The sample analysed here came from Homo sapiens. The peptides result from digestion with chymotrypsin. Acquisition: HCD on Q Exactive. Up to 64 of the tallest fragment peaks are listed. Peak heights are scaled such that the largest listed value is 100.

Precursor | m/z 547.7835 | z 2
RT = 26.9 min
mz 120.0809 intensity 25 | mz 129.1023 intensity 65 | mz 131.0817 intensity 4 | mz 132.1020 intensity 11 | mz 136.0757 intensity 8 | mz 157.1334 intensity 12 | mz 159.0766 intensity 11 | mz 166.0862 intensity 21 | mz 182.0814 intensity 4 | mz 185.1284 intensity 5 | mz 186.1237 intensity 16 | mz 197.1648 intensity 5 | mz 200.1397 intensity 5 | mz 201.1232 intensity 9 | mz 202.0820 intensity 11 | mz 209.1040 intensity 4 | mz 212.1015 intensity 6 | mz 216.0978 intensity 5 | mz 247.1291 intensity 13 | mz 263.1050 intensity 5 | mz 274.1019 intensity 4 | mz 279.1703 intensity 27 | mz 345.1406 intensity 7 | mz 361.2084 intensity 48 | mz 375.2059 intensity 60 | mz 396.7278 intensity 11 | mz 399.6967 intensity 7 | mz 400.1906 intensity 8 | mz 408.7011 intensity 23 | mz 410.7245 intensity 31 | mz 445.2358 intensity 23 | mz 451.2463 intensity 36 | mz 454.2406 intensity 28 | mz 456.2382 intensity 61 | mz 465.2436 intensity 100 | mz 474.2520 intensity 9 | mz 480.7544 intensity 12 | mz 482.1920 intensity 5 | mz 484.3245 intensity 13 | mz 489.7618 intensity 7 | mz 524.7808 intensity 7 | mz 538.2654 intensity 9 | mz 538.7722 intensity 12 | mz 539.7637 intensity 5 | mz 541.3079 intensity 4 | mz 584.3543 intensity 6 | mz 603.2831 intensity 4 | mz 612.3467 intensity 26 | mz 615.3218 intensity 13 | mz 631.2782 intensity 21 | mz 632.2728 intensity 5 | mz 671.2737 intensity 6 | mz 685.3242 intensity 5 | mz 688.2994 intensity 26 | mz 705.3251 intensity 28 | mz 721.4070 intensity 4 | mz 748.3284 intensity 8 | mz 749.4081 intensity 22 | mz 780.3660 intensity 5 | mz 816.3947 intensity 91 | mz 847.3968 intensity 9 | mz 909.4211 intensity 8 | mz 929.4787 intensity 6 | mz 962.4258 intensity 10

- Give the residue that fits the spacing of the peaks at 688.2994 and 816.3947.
  The gap equals 128.0953 and corresponds to lysine (K), which has a residue mass of 128.0950.

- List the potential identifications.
  1. SNSRGEGKLF: 0.99

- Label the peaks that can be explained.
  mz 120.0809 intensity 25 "Imm-F" | mz 129.1023 intensity 65 "unassigned" | mz 131.0817 intensity 4 "unassigned" | mz 132.1020 intensity 11 "unassigned" | mz 136.0757 intensity 8 "unassigned" | mz 157.1334 intensity 12 "unassigned" | mz 159.0766 intensity 11 "unassigned" | mz 166.0862 intensity 21 "y1" | mz 182.0814 intensity 4 "unassigned" | mz 185.1284 intensity 5 "unassigned" | mz 186.1237 intensity 16 "int GK" | mz 197.1648 intensity 5 "unassigned" | mz 200.1397 intensity 5 "unassigned" | mz 201.1232 intensity 9 "unassigned" | mz 202.0820 intensity 11 "b2" | mz 209.1040 intensity 4 "unassigned" | mz 212.1015 intensity 6 "unassigned" | mz 216.0978 intensity 5 "unassigned" | mz 247.1291 intensity 13 "unassigned" | mz 263.1050 intensity 5 "unassigned" | mz 274.1019 intensity 4 "unassigned" | mz 279.1703 intensity 27 "y2" | mz 345.1406 intensity 7 "unassigned" | mz 361.2084 intensity 48 "unassigned" | mz 375.2059 intensity 60 "unassigned" | mz 396.7278 intensity 11 "unassigned" | mz 399.6967 intensity 7 "b8-H2O++" | mz 400.1906 intensity 8 "b8-NH3++" | mz 408.7011 intensity 23 "b8++" | mz 410.7245 intensity 31 "unassigned" | mz 445.2358 intensity 23 "unassigned" | mz 451.2463 intensity 36 "unassigned" | mz 454.2406 intensity 28 "unassigned" | mz 456.2382 intensity 61 "b9-H2O++" | mz 465.2436 intensity 100 "b9++" | mz 474.2520 intensity 9 "unassigned" | mz 480.7544 intensity 12 "unassigned" | mz 482.1920 intensity 5 "unassigned" | mz 484.3245 intensity 13 "unassigned" | mz 489.7618 intensity 7 "unassigned" | mz 524.7808 intensity 7 "unassigned" | mz 538.2654 intensity 9 "unassigned" | mz 538.7722 intensity 12 "precursor-H2O++" | mz 539.7637 intensity 5 "unassigned" | mz 541.3079 intensity 4 "unassigned" | mz 584.3543 intensity 6 "unassigned" | mz 603.2831 intensity 4 "a6" | mz 612.3467 intensity 26 "unassigned" | mz 615.3218 intensity 13 "unassigned" | mz 631.2782 intensity 21 "b6" | mz 632.2728 intensity 5 "unassigned" | mz 671.2737 intensity 6 "b7-NH3" | mz 685.3242 intensity 5 "unassigned" | mz 688.2994 intensity 26 "b7" | mz 705.3251 intensity 28 "unassigned" | mz 721.4070 intensity 4 "unassigned" | mz 748.3284 intensity 8 "unassigned" | mz 749.4081 intensity 22 "unassigned" | mz 780.3660 intensity 5 "unassigned" | mz 816.3947 intensity 91 "b8" | mz 847.3968 intensity 9 "unassigned" | mz 909.4211 intensity 8 "unassigned" | mz 929.4787 intensity 6 "b9" | mz 962.4258 intensity 10 "unassigned"

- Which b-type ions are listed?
  b2, b6, b7, b8 and b9.

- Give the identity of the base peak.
  The ion at m/z 465.2436 is b9++, corresponding to the first 9 residues (SNSRGEGKL), charge 2+.

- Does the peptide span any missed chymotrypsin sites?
  After L9; 1 in total.